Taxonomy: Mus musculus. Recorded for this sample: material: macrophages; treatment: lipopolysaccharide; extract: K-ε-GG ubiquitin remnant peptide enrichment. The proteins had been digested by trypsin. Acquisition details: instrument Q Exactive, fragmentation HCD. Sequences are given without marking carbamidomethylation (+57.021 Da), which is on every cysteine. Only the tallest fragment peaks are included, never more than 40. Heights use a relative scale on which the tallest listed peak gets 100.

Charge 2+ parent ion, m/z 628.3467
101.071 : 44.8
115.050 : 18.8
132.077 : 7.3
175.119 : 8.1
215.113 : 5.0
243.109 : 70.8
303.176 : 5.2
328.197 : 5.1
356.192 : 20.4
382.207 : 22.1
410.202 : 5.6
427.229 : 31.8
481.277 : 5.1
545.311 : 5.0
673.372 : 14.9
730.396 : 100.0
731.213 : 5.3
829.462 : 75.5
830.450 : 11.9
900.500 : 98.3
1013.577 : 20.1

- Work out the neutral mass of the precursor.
  Applying (m/z − 1.00728) × 2 yields 1254.679 Da.

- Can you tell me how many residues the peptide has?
  Length: 11 residues.

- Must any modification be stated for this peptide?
  Yes, specifically a diglycine remnant of ubiquitin on K9.

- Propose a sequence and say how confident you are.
  GGQLAVGQK[GG]QR
Est. probability: 99%
Other possibilities: none found

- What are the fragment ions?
  101.071,imm Q
115.050,b2
175.119,y1
215.113,a3
243.109,b3
303.176,y2
328.197,a4
356.192,b4
410.202,b5-NH3
427.229,b5
545.311,y3
673.372,y4
730.396,y5
829.462,y6
900.500,y7
1013.577,y8